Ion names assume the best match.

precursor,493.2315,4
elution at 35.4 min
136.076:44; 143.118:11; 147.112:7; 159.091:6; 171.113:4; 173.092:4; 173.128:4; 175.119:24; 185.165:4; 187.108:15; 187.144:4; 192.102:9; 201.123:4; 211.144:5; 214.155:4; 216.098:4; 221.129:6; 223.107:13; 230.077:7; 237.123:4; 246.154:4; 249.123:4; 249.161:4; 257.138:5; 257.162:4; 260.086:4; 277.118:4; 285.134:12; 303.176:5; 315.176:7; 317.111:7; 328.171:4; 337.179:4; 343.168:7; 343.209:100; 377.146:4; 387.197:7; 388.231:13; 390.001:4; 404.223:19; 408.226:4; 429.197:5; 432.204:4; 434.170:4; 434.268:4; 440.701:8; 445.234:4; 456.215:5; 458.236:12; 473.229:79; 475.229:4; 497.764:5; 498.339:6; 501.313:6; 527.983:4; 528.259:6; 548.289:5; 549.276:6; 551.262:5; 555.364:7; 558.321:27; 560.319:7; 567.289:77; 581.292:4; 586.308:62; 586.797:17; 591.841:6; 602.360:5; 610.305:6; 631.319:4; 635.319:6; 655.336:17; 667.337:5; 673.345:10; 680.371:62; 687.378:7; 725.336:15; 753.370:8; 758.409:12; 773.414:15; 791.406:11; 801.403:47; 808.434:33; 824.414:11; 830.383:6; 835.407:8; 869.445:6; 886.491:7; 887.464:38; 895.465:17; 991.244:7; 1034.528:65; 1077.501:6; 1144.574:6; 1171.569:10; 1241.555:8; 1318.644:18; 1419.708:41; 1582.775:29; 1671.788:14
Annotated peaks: y1 +R 175.119, y2 +A 246.154, y3 +P 343.209, y4 +D 458.236, y6 +TK 687.378, y7 +A 758.409, y8 +E 887.464, y9 +F 1034.528, y10 +H 1171.569, y11 +F 1318.644, y12 +T 1419.708, y13 +Y 1582.775, y13 3+ 528.259, y14 2+ +S 835.407, y8-H2O 869.445, internal GGD 230.077, internal GDS 260.086, internal GGDS 317.111, internal FHF 432.204, Imm-Y 136.076
Best hit: AGGDSYTFHFEATKDPAR (prob. 99%)
Elemental formula: C87H124N24O29
Theoretical neutral mass: 1968.8966 Da
Mass error: +0.1 ppm
Share of listed intensity explained: 33%
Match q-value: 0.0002
Source protein: Ribulose-phosphate 3-epimerase (CAALFM_C700150WA, A0A1D8PQI4)
Neutral mass: 1968.897 Da
Order not shown by the fragments: A1-D4, T13-K14

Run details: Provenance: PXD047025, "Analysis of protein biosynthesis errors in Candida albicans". This one is from Candida albicans. Sample conditions: strain: T0; genotype: wild type; material: cells; medium: YPD; time: exponential phase (OD 1.0-1.5). Protease: trypsin. The instrument in this experiment was Q Exactive.